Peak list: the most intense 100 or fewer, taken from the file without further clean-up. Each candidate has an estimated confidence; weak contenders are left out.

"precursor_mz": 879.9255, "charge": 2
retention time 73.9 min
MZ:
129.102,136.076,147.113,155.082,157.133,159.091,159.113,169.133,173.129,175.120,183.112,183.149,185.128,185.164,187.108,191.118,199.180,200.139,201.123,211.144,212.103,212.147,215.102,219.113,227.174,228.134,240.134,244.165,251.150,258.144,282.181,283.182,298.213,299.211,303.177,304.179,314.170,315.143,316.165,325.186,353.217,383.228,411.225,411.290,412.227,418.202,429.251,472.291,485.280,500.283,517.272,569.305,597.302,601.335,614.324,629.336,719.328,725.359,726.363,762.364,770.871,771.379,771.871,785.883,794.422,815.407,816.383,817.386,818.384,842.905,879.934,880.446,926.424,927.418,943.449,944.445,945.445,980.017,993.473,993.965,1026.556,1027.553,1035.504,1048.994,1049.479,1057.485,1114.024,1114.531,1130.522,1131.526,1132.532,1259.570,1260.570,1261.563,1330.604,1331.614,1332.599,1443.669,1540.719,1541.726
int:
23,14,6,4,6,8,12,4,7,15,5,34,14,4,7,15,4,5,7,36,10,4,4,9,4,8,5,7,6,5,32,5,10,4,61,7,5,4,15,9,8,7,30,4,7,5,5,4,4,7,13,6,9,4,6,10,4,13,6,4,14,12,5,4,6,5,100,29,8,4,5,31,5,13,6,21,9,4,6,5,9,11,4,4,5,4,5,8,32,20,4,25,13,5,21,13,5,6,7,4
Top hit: AFPLAEWQPSDVDQR
Certainty: 99%
Modifications: none
Calculated mass: 1757.8373 Da
Bond coverage: 12 of 14
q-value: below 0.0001
Taxon: Homo sapiens
Neutral mass: 1757.836 Da
Order not shown by the fragments: A1-F2, S10-D11
Assignments: 816.383 (y7); 303.177 (y2); 211.144 (int(PL)); 183.149 (int(PL-CO)); 1130.522 (y9); 282.181 (int(PLA)); 411.225 (int(PLAE)); 817.386 (y7 M+1); 1259.570 (y10); 944.445 (y8); 1330.604 (y11); 1131.526 (y9 M+1); 175.120 (y1); 191.118 (a2); 316.165 (b3); 185.128 (int(LA)); 770.871 (y13++); 1331.614 (y11 M+1); 927.418 (y8-NH3); 517.272 (y4); 725.359 (int(PLAEWQ)); 1260.570 (y10 M+1); 771.379 (y13++ M+1); 629.336 (b6); 945.445 (y8 M+1); 219.113 (b2); 597.302 (int(PLAEW)); 159.091 (W immonium); 818.384 (y7 M+2); 500.283 (b5); 412.227 (int(PLAE) M+1); 187.108 (int(DV-CO)); 304.179 (y2 M+1); 1540.719 (y13); 943.449 (b8); 1443.669 (y12); 726.363 (int(PLAEWQ) M+1); 157.133 (int(LA-CO)); 429.251 (b4); 926.424 (b8-NH3); 418.202 (y3); 283.182 (int(PLA) M+1); 314.170 (int(LAE)); 815.407 (b7); 1261.563 (y10 M+2); 472.291 (a5); 719.328 (y6); 1541.726 (y13 M+1); 762.364 (y13-NH3++); 215.102 (int(DV)); 1132.532 (y9 M+2); 601.335 (a6); 315.143 (int(WQ)); 212.147 (int(PL) M+1)

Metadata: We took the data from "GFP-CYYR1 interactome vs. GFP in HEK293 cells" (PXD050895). Sample source (organism): Homo sapiens. Experimental condition: strain: HEK293; material: cell lysate; extract: GFP-Trap affinity pull-down. Digestion of the proteins employed trypsin. Instrument: Q Exactive HF-X, HCD.